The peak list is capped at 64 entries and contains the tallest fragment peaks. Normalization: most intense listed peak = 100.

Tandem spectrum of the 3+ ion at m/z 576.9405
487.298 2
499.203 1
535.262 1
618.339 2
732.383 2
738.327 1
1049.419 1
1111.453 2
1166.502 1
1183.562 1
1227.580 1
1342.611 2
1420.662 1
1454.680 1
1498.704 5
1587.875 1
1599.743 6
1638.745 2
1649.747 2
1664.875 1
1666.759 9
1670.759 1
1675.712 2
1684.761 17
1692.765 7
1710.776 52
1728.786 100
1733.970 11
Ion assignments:
487.298,y4
618.339,y5
732.383,y6
1111.453,b10
1342.611,y11
1498.704,y13
1599.743,y14
1728.786,p
Leading candidate: ETGVDLTKDNMALQR + a potassium ion in place of a proton (+37.956 Da) (site open) 0.40 / other 0.60

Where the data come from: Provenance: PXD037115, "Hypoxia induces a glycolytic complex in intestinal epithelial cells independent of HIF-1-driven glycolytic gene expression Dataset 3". Organism: Homo sapiens. Sample details: strain: Caco-2; material: cells. Digestion was done with trypsin. Data were collected on Q Exactive. Where isotope peaks gave a fragment's charge, it was converted to its singly charged m/z.